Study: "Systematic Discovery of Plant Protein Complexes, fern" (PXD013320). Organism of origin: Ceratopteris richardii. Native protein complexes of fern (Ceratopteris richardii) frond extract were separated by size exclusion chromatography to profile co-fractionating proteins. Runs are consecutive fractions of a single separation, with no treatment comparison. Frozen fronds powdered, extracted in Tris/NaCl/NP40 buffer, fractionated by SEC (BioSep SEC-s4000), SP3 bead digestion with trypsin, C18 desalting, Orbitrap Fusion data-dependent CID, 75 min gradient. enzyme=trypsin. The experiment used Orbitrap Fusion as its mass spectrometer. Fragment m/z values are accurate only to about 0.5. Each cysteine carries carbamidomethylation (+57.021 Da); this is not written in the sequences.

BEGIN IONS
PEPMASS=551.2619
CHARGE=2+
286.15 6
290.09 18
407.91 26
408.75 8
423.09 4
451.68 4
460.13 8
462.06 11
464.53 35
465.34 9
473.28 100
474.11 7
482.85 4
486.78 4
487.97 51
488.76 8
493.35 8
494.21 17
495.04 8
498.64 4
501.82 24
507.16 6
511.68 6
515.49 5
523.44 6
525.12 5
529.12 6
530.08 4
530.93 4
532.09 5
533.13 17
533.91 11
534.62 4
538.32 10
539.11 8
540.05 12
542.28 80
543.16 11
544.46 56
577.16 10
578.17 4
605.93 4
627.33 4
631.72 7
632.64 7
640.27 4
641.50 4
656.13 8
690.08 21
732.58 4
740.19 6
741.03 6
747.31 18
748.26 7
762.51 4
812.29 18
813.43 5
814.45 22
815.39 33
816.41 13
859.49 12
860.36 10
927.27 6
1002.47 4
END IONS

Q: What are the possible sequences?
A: VGPTGLDGDDR [almost certain]

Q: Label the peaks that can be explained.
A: 290.09 y(2) | 462.06 y(4) | 473.28 y(9)²⁺ | 501.82 y(10)²⁺ | 507.16 b(6)-H2O | 542.28 parent-H2O²⁺ | 577.16 y(5) | 578.17 y(5) iso1 | 640.27 b(7) | 747.31 y(7) | 748.26 y(7) iso1 | 812.29 b(9) | 813.43 b(9) iso1 | 1002.47 y(10)

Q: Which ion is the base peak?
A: That peak, m/z 473.28, is y(9)²⁺: the last 9 residues (PTGLDGDDR), charge 2+.

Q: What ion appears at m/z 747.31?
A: Peak m/z 747.31 -> y(7): the last 7 residues (GLDGDDR), charge 1+.

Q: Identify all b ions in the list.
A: b7 and b9.